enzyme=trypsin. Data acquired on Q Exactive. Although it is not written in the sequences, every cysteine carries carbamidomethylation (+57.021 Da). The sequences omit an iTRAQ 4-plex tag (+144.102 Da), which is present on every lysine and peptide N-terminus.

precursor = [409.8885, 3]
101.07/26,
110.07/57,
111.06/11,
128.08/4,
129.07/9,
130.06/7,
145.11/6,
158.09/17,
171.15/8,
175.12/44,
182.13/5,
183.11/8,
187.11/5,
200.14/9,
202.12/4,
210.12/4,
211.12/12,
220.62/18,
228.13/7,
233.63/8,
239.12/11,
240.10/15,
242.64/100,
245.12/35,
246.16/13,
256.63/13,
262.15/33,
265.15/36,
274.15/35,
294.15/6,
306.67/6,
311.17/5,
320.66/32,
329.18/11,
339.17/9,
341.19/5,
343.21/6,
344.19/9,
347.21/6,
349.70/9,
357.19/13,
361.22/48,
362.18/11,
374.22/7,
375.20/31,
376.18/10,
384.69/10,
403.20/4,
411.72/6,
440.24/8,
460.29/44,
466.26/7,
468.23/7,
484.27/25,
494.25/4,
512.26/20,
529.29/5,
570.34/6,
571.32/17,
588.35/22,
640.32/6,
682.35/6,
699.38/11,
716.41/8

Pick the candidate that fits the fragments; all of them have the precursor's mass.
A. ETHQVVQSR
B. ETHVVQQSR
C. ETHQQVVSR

Choice C, ETHQQVVSR.

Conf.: confident, 99%
Assigned peaks:
- y1, 175.12
- y2, 262.15
- y3, 361.22
- y4, 460.29
- y5, 588.35
- y6, 716.41
- b1, 274.15
- b2, 375.20
- b3, 512.26
- b3++, 256.63
- b4, 640.32
- b4++, 320.66
- b5++, 384.69
- y1-NH3, 158.09
- y2-NH3, 245.12
- y3-H2O, 343.21
- y3-NH3, 344.19
- y5-H2O, 570.34
- y5-NH3, 571.32
- y6-NH3, 699.38
- y6-H2O++, 349.70
- b2-H2O, 357.19
- b3-H2O, 494.25
- b5-NH3++, 376.18
- a1, 246.16
- a2, 347.21
- a3, 484.27
- internal-VS, 187.11
- internal-QV-CO, 200.14
- internal-TH-CO, 211.12
- internal-QV, 228.13
- internal-TH, 239.12
- imm(Q), 101.07
- imm(H), 110.07
- intact tag, 145.11